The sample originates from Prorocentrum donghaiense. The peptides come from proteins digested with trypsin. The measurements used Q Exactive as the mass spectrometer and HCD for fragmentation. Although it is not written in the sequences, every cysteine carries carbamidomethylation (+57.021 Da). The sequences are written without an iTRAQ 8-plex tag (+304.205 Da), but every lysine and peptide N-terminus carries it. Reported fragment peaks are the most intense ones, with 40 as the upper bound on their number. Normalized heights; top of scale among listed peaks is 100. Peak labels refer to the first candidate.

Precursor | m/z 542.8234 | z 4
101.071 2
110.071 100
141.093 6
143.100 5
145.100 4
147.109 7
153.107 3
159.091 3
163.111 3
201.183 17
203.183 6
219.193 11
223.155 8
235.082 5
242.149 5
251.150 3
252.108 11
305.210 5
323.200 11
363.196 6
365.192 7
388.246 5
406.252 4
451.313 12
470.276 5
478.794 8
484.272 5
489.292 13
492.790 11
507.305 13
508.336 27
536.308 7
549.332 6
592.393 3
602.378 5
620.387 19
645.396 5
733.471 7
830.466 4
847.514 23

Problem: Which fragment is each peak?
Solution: y1 +K at 451.313; y2 +G at 508.336; y3 +H at 645.396; y3^2 at 323.200; y5 +AN at 830.466; y7^2 +LQ at 536.308; b1 +T at 406.252; b2 +T at 507.305; b3 +L at 620.387; b4 +L at 733.471; b5 +N at 847.514; b6^2 +H at 492.790; b7^2 +I at 549.332; b2-H2O at 489.292; b3-H2O at 602.378; b6-NH3^2 at 484.272; a3 at 592.393; HI-CO internal at 223.155; LQ internal at 242.149; HI internal at 251.150; NH internal at 252.108; LNH internal at 365.192; imm Q at 101.071; imm H at 110.071; whole tag at 305.210

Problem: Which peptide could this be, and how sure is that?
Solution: TTLLNHILQANHGK (0.99)

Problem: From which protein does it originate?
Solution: CobW C-terminal domain-containing protein (PCOR1329_LOCUS36855, A0ABN9T9A8, Prorocentrum cordatum), residues 143 to 156.

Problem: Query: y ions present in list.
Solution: y1, y2, y3, y5 and y7.

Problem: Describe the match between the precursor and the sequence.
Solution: The deviation from the calculated m/z of 542.8245 is -1.9 ppm.

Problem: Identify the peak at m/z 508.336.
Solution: At m/z 508.336: y2, corresponding to the last 2 residues (GK), charge 1+.